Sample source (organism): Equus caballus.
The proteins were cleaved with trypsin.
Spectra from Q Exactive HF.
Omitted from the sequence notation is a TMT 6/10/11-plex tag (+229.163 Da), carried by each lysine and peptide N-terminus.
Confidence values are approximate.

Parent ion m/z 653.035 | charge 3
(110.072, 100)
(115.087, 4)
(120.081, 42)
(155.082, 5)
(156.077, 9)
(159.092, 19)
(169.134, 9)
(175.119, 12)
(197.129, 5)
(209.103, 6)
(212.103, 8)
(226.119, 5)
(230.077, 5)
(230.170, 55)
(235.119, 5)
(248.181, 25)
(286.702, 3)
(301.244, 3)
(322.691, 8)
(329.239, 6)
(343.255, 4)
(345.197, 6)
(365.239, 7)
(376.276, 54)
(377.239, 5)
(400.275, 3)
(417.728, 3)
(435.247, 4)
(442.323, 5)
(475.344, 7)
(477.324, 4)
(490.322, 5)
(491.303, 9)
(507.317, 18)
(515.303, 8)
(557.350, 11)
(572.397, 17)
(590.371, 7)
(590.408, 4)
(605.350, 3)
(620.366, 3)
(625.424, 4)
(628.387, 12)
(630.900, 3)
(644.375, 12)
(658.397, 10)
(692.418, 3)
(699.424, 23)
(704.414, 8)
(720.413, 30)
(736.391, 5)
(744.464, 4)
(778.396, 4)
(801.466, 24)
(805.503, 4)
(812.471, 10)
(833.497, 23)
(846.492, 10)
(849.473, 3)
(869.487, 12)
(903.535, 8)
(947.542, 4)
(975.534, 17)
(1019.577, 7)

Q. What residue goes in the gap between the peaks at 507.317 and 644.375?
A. The interval measures 137.058 and matches histidine (H), residue mass 137.059.

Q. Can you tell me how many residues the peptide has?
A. Residues: 13.

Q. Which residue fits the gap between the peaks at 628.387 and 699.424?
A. Between the peaks lies a gap of 71.037, matching alanine (A), for which the residue mass is 71.037.

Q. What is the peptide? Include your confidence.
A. DLGLAFEIPQHMK
Confidence: 99%
Alternative assignments: none

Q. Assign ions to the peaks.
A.
110.072	H immonium
230.170	intact tag
376.276	y1
120.081	F immonium
699.424	b5
507.317	y2
975.534	b7
644.375	y3
628.387	b4
869.487	y5
846.492	b6
322.691	y3^2+
515.303	b3
345.197	b1
226.119	int. PQ
435.247	y5^2+
947.542	a7